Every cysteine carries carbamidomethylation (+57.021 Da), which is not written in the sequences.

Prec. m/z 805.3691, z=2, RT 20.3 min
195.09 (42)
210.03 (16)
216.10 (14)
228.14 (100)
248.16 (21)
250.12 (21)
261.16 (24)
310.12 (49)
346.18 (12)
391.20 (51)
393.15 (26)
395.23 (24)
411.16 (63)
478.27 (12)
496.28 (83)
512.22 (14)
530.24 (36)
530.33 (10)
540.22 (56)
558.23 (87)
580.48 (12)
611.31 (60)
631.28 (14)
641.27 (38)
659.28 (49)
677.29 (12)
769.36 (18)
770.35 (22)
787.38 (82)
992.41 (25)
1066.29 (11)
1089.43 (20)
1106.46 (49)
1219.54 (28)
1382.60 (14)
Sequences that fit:
  INYINNNNMEENK (probable)
Calculated monoisotopic mass: 1608.7202 Da
Matched intensity: 26%
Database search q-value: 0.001
Precursor neutral mass: 1608.724 Da
Annotated peaks: 228.14 = b2; 261.16 = y2; 391.20 = b3; 992.41 = y8; 1089.43 = y9-NH3; 1106.46 = y9; 1219.54 = y10; 1382.60 = y11

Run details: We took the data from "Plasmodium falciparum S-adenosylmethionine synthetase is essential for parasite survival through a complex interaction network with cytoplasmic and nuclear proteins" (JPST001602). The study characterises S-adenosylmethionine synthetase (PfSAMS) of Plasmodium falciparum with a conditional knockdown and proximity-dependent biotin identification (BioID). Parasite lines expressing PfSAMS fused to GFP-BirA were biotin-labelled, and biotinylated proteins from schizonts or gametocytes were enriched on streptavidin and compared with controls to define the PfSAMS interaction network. Recorded for this sample: organism: Plasmodium falciparum; strain: NF54; extract: streptavidin pull-down of biotinylated proteins; method: nanoLC-MS/MS Orbitrap Exploris 480 DDA positive mode. Peptides were produced with trypsin as the protease. Acquired with HCD fragmentation.